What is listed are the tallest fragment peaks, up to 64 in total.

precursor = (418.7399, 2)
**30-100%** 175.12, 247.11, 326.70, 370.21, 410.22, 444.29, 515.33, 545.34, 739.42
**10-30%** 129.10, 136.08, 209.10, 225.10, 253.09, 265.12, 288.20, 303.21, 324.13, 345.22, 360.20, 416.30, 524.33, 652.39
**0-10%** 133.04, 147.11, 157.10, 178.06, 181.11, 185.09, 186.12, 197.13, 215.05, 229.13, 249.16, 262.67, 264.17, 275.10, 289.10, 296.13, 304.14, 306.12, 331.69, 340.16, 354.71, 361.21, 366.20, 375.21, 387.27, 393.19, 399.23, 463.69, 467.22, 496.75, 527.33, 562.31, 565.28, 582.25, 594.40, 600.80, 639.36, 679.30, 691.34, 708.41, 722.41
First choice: HSLGPGLR
Estimated confidence: 50%
Observed mass: 835.465 Da
Labelled peaks:
ion	m/z
y_1	175.12
b_2	225.10
y_2	288.20
y_3	345.22

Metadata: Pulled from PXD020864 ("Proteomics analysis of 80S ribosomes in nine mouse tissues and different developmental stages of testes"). This one is from Mus musculus. Experimental condition: material: kidney; time: adult; extract: 80S ribosome (monosome) proteins. Digestion enzyme: trypsin. The spectra come from Orbitrap Fusion Lumos, and fragmentation was by HCD.